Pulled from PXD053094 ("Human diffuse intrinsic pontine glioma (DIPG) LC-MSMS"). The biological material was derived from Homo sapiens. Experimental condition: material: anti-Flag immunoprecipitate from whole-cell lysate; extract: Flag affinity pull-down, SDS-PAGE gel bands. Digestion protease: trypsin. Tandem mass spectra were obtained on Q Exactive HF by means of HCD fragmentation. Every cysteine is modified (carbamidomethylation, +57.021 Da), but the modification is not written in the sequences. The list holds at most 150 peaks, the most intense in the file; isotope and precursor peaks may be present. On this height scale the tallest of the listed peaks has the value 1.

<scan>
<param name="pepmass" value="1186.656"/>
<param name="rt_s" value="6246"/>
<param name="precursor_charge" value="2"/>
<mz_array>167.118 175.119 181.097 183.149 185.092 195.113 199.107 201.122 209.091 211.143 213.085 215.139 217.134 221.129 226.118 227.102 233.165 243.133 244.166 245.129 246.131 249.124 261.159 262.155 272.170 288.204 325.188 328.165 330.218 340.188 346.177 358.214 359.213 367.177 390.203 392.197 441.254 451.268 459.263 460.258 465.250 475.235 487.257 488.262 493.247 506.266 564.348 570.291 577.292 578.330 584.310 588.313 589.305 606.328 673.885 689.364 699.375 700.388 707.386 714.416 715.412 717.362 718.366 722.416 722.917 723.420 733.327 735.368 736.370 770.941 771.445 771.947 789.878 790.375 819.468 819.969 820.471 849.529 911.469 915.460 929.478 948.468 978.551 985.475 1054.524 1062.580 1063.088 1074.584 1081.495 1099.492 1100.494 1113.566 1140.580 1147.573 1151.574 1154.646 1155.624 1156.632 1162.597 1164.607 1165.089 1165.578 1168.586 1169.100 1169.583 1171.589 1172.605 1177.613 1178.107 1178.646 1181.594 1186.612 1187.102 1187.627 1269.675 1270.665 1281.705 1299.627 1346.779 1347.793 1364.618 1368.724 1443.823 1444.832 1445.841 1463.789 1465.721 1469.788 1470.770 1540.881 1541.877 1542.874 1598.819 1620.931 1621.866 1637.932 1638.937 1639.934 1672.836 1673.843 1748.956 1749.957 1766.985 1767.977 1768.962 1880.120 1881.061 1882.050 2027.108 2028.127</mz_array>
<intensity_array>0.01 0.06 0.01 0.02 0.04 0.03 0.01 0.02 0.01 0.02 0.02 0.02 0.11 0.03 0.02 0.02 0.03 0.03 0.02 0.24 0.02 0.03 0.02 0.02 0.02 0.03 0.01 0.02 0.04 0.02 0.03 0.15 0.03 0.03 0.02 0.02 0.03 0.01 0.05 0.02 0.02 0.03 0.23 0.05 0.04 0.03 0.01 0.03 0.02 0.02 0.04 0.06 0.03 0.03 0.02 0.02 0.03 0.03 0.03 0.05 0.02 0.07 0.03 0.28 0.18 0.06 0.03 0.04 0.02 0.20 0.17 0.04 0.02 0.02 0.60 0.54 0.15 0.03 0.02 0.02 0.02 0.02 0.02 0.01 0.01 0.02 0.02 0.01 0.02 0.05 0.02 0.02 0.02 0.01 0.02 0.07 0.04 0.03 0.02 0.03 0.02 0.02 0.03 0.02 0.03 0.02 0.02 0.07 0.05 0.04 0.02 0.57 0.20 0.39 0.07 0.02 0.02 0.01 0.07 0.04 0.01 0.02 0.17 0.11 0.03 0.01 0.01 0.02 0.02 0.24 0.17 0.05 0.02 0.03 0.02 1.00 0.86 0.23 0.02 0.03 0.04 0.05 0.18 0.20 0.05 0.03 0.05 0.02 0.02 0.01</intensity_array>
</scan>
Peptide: TFPFIEPPPPASLETAILYLR
Est. probability: 0.99
Competing matches: none close
PTMs: none
Elemental formula: C115H174N24O30
Theoretical neutral mass: 2371.2828 Da
Explained intensity: 71%
Backbone bonds with an ion: 14 of 20
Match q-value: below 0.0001
Protein match: Probable ATP-dependent RNA helicase DHX34 (DHX34, Q14147)
Position in protein: 542-562
Species: Homo sapiens
Neutral mass: 2371.297 Da
Ion assignments: 175.119 y1 | 288.204 y2 | 451.268 y3 | 564.348 y4 | 849.529 y7 | 978.551 y8 | 1346.779 y12 | 673.885 y12(2+) | 1443.823 y13 | 722.416 y13(2+) | 1540.881 y14 | 770.941 y14(2+) | 1637.932 y15 | 819.468 y15(2+) | 1766.985 y16 | 2027.108 y18 | 1062.580 y19(2+) | 249.124 b2 | 346.177 b3 | 493.247 b4 | 606.328 b5 | 735.368 b6 | 929.478 b8 | 1620.931 y15-NH3 | 1748.956 y16-H2O | 1749.957 y16-NH3 | 328.165 b3-H2O | 475.235 b4-H2O | 588.313 b5-H2O | 717.362 b6-H2O | 911.469 b8-H2O | 221.129 a2 | 465.250 a4 | 167.118 int(PP-CO) | 195.113 int(PP) | 199.107 int(EP-CO) | 201.122 int(SL) | 209.091 int(EP-H2O) | 215.139 int(IE-CO) | 217.134 int(FP-CO) | 227.102 int(EP) | 233.165 int(FI-CO) | 243.133 int(IE) | 245.129 int(FP) | 261.159 int(FI) | 340.188 int(IEP) | 358.214 int(PFI) | 390.203 int(FIE) | 392.197 int(FPF) | 460.258 int(PPPPA) | 487.257 int(PFIE) | 584.310 int(PFIEP) | 246.131 int(FP) 13C | 488.262 int(PFIE) 13C | 718.366 b6-H2O 13C | 722.917 y13(2+) 13C | 723.420 y13(2+) 13C2 | 736.370 b6 13C | 771.445 y14(2+) 13C | 771.947 y14(2+) 13C2 | 819.969 y15(2+) 13C | 820.471 y15(2+) 13C2 | 1063.088 y19(2+) 13C | 1347.793 y12 13C | 1444.832 y13 13C | 1445.841 y13 13C2 | 1541.877 y14 13C | 1542.874 y14 13C2 | 1638.937 y15 13C | 1639.934 y15 13C2 | 1767.977 y16 13C | 2028.127 y18 13C